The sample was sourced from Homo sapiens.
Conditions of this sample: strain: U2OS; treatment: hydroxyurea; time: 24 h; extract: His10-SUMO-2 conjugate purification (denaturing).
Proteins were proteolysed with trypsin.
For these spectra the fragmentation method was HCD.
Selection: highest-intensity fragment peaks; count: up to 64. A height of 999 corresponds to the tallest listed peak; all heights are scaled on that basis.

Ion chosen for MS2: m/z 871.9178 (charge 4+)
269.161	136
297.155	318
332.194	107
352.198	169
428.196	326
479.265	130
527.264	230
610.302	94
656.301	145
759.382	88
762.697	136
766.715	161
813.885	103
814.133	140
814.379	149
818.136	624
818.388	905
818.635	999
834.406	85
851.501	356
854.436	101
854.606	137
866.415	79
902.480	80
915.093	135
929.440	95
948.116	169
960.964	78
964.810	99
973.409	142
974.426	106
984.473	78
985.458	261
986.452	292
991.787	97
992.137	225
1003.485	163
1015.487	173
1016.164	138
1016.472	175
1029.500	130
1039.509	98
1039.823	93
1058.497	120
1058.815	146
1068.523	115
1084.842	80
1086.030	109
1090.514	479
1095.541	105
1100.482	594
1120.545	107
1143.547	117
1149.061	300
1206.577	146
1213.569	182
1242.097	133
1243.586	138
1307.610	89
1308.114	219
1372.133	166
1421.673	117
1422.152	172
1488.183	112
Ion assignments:
mz,ion
332.19,y3
479.27,y4
610.30,y5
985.46,y8
1100.48,y9
1213.57,y10
1120.55,y19^2
1149.06,y20^2
1206.58,y21^2
1242.10,y22^2
1372.13,y24^2
915.09,y24^3
1421.67,y25^2
948.12,y25^3
991.79,y26^3
1015.49,y27^3
1090.51,y30^3
818.14,y30^4
960.96,b19^2
1307.61,b25^2
352.20,b4-H2O
984.47,b10-H2O
297.16,internal PGAA
428.20,internal PGAAM
527.26,internal PGAAMV
818.39,y30^4 M+1
818.64,y30^4 M+2
1308.11,b25^2 M+1
Proposed sequence: SKPGAAMVEMADGYAVDRAITHLN[Deamidated]NNFMFGQK [leaning]; SKPGAAMVEMADGYAVDRAITHLNN[Deamidated]NFMFGQK [doubtful]; SKPGAAMVEMADGYAVDRAITHLNNN[Deamidated]FMFGQK [doubtful]
The peaks do not settle the modification site.
Protein match: Heterogeneous nuclear ribonucleoprotein L (HNRNPL, P14866); Location: 417-448; Taxon: Homo sapiens; Observed mass: 3483.642 Da